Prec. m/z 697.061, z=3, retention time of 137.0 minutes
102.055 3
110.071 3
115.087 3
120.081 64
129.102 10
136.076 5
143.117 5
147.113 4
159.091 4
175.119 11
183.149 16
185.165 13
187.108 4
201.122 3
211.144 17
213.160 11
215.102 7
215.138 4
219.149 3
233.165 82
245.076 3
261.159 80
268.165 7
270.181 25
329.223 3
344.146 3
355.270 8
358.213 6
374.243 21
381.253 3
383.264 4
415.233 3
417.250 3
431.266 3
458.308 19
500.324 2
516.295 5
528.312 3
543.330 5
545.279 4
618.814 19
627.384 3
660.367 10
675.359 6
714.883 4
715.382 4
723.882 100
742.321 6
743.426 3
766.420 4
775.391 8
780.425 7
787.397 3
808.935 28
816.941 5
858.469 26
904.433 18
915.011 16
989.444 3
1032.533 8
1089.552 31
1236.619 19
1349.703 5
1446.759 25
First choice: LFLVGLPLFGKEDSDALVR, probability 0.99
Intensity explained: 87%; Backbone bonds with an ion: 14 of 18; From protein: Mast/stem cell growth factor receptor Kit (Kit, P05532); Organism: Mus musculus; Order not fixed by the main ion series: L1-F2, S14-D15, A16-V18
Peak labels: Imm-E at 102.06 | Imm-F at 120.08 | y1 at 175.12 | int LP-CO at 183.15 | int LV-CO at 185.17 | int LP at 211.14 | int LV at 213.16 | a2 at 233.17 | int ED at 245.08 | b2 at 261.16 | int GLP at 268.17 | int LVG at 270.18 | int PLF at 358.21 | b3 at 374.24 | int LVGL at 383.26 | int PLFG at 415.23 | int FLVG at 417.25 | y4 at 458.31 | int PLFGK at 543.33 | y10++ at 545.28 | y11++ at 618.81 | y6 at 660.37 | y12++ at 675.36 | y13-H2O++ at 714.88 | y13-H2O++ isotope at 715.38 | y13++ at 723.88 | y7 at 775.39 | y14++ at 780.43 | y15++ at 808.94 | y16++ at 858.47 | y8 at 904.43 | y17++ at 915.01 | y9 at 1032.53 | y10 at 1089.55 | y11 at 1236.62 | y12 at 1349.70 | y13 at 1446.76

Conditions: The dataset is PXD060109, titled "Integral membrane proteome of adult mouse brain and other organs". The biological material was derived from Mus musculus. Experimental condition: genotype: wild type; material: lung; extract: integral membrane fraction (carbonate-extracted); time: adult. Proteolysis: trypsin.